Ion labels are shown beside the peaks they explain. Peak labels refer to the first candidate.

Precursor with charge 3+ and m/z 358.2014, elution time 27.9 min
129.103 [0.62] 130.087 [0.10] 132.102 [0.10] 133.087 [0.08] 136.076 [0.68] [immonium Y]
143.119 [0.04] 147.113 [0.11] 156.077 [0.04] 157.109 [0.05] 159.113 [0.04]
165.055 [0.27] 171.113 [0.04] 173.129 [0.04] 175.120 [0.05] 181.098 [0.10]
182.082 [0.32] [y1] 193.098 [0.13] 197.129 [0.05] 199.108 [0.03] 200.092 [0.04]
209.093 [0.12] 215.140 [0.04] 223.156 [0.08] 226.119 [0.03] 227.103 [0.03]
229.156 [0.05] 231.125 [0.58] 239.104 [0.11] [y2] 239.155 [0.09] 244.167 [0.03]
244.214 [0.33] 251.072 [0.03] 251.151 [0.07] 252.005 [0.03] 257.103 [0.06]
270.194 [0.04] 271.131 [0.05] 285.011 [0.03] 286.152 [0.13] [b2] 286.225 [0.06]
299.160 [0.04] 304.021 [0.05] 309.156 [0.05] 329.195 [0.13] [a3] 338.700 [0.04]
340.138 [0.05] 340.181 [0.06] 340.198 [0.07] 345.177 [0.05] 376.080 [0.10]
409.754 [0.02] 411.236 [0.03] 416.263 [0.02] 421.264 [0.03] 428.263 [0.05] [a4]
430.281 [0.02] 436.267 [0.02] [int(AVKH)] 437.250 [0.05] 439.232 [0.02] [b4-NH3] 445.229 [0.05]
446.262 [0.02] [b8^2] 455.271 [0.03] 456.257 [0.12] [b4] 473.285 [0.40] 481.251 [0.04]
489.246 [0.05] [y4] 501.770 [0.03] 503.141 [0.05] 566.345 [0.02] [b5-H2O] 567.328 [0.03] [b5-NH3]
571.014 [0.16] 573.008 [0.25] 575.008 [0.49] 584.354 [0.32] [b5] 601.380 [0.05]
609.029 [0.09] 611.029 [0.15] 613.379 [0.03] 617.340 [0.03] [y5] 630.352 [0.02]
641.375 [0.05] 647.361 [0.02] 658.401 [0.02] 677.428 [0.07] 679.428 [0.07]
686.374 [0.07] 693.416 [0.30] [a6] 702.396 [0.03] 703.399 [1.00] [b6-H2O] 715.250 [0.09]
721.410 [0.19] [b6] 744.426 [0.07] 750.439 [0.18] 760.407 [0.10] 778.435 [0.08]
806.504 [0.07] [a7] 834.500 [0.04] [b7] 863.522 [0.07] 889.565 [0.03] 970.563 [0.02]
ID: REAVKHIGY, 99%
PTMs: none; Theoretical neutral mass: 1071.5825 Da; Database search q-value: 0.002; Species: Homo sapiens; Residues whose order the peaks leave open: R1-E2, A3-V4

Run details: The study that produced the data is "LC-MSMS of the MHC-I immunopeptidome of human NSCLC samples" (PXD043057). Organism(s): Homo sapiens. Recorded for this sample: material: lung tumor tissue; clinical group: non-small cell lung carcinoma; extract: MHC class I immunoprecipitation (W6/32), eluted peptides. These peptides were analyzed without prior protease digestion. Measurements were performed with orbitrap as the instrument.